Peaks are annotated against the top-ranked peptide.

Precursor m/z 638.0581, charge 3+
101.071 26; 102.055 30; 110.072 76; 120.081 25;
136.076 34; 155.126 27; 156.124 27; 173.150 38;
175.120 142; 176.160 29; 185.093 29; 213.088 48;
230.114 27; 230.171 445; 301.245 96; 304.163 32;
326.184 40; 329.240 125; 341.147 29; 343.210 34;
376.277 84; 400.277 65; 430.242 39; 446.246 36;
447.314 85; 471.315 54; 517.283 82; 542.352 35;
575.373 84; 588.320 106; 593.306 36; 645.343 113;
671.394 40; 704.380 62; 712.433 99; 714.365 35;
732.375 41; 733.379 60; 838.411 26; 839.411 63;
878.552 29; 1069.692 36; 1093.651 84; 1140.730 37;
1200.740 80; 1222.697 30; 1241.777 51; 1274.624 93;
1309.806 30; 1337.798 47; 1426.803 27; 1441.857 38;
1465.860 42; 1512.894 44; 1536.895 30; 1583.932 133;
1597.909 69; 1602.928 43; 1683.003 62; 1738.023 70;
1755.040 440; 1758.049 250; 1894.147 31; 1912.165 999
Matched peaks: y1 +K(tmt) 376.277; y2 +A 447.314; y3 +Q 575.373; y4 +H 712.433; y5 +K(tmt) 1069.692; y6 +A 1140.730; y7 +T 1241.777; y9 +AE 1441.857; y10 +A 1512.894; y11 +A 1583.932; b1 +(tmt)-V 329.240; b2 +A 400.277; b3 +A 471.315; b4 +A 542.352; b5 +E 671.394; b8 +TAK(tmt) 1200.740; b9 +H 1337.798; b10 +Q 1465.860; b11 +A 1536.895; a1 301.245; a9 1309.806; precursor 1912.165; imm. Q 101.071; imm. E 102.055; imm. H 110.072; cleaved tag 230.171
Peptide: (tmt)-VAAAETAK(tmt)HQAK(tmt), very high, 99%
Molecular formula: C76[13C]12H149N20[15N]3O23
Theoretical neutral mass: 1911.1510 Da
Share of listed intensity explained: 54%
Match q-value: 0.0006
Neutral mass: 1911.152 Da

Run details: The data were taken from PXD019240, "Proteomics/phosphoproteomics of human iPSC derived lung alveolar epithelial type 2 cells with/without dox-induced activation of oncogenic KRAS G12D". The analysed material came from Homo sapiens. Recorded for this sample: strain: iPSC line with NKX2-1 GFP and SFTPC tdTomato reporters; material: iPSC-derived alveolar epithelial type 2 cells; genotype: doxycycline-inducible KRAS G12D in AAVS1; extract: whole proteome; tmt mix: doxycycline vs vehicle. Peptides were generated by digestion with trypsin. Mass spectrometer used: Q Exactive HF-X. These are deconvoluted peaks, so an ion of higher charge, the precursor included, can appear at its 1+ m/z.